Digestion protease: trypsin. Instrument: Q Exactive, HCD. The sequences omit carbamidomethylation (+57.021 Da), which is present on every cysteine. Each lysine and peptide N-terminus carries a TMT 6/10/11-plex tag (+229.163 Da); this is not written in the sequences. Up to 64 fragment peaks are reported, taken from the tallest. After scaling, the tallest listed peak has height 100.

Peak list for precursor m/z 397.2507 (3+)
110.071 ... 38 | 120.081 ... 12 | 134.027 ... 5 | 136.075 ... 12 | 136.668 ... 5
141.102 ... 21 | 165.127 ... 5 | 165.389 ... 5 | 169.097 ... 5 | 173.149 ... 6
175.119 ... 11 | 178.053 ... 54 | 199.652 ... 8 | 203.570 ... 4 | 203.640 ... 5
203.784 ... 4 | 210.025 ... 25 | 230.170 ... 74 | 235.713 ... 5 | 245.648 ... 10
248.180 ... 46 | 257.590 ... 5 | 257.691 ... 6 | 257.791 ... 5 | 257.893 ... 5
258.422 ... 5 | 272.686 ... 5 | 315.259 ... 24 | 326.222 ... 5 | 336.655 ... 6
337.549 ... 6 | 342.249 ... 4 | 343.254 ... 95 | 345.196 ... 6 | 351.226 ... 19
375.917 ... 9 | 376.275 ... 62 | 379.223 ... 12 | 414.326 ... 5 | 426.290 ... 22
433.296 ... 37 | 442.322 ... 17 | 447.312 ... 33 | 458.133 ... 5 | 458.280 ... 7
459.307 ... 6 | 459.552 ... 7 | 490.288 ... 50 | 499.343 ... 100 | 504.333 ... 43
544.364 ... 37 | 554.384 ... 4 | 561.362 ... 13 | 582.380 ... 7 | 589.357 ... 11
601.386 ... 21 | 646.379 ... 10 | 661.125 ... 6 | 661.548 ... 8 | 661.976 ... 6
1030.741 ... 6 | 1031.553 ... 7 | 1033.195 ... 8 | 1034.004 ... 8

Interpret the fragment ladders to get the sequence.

From precursor m/z 397.2507 and charge 3+, the neutral mass comes to 1188.730 Da.

Beginning at water plus a proton (19.018), read the y ions from the C-terminus:
y1 376.275: +357.257 = K(+229.16)
y2 433.296: +57.021 = G
y3 504.333: +71.037 = A
y4 601.386: +97.053 = P
From the last y ion up to MH+: 588.35 = residues not identified by this step

b ions in order from the N-terminus, measured from a proton (1.007):
b1 343.254: +342.247 = L/I with the terminal +229.16
b2 490.288: +147.034 = M(+15.99)
b3 589.357: +99.069 = V

Matched peptide: LM(ox)VPAGK. Calculated mass: 1188.731 Da. These steps cannot tell L from I.

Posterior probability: 95%
Marked peaks: 230.170 (intact tag), 315.259 (a1+), 343.254 (b1+), 375.917 (precursor-CH4SO+++), 376.275 (y1+), 426.290 (b2-CH4SO+), 433.296 (y2+), 490.288 (b2+), 504.333 (y3+), 561.362 (a3+), 589.357 (b3+), 601.386 (y4+)